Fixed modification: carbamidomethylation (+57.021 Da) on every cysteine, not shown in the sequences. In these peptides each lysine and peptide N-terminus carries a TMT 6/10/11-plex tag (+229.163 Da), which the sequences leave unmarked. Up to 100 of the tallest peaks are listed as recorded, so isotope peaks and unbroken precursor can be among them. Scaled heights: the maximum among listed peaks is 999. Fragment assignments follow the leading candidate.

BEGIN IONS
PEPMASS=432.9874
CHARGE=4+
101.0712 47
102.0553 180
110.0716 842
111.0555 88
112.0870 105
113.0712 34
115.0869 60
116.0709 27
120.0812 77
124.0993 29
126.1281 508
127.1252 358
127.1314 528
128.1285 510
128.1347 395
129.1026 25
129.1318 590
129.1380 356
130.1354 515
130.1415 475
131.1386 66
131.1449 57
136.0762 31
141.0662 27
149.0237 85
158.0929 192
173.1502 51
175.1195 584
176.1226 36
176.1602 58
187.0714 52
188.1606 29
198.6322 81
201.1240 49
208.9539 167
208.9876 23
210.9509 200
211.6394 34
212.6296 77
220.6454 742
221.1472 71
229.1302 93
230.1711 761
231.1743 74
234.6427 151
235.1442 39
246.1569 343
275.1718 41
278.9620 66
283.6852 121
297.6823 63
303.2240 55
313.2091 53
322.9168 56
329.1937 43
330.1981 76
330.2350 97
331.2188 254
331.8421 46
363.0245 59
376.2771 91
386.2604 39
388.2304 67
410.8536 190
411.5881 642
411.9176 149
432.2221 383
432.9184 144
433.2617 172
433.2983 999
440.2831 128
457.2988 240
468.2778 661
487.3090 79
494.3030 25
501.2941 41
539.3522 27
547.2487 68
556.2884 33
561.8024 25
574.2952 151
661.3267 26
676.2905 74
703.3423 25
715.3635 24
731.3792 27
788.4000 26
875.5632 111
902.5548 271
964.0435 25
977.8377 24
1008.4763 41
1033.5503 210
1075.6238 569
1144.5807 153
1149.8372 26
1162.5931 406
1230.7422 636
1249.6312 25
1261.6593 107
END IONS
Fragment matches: y1 = 175.1195 | y2 = 246.1569 | y5 = 547.2487 | y6 = 676.2905 | y7 = 1033.5503 | y8 = 1162.5931 | y9 = 1261.6593 | b1 = 331.2188 | b2 = 468.2778 | b2 2+ = 234.6427 | y1-NH3 = 158.0929 | y2-NH3 = 229.1302 | y8-H2O = 1144.5807 | b3-H2O 2+ = 275.1718 | a1 = 303.2240 | a2 = 440.2831 | a3 = 539.3522 | internal EKED = 731.3792 | imm. E = 102.0553 | imm. H = 110.0716 | imm. R-NH3 = 112.0870 | tag ion = 230.1711 | tag reporter = 126.1281 | tag reporter = 127.1252 | tag reporter = 127.1314 | tag reporter = 128.1285 | tag reporter = 128.1347 | tag reporter = 129.1318 | tag reporter = 129.1380 | tag reporter = 130.1354 | tag reporter = 130.1415 | tag reporter = 131.1386 | tag reporter = 131.1449 | y1 13C = 176.1226 | tag ion 13C = 231.1743 | b2 2+ 13C = 235.1442
Suggested sequence: THVEKEDGEAR 99%
Precursor mass error: -0.2 ppm
Intensity explained: 55%
Bonds covered: 8 of 10
From protein: SNW domain-containing protein 1 (SNW1, Q13573)
Residues whose order the peaks leave open: D7-E9

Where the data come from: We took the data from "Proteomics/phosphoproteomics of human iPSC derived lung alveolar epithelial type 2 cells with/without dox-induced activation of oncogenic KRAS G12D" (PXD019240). Sample origin: Homo sapiens. The sample: strain: iPSC line with NKX2-1 GFP and SFTPC tdTomato reporters; material: iPSC-derived alveolar epithelial type 2 cells; genotype: doxycycline-inducible KRAS G12D in AAVS1; extract: whole proteome; tmt mix: doxycycline vs vehicle. Digestion: trypsin. For these measurements the instrument was Q Exactive HF-X. The peak lists were processed by MaxQuant, which moves fragments of known charge to their 1+ m/z.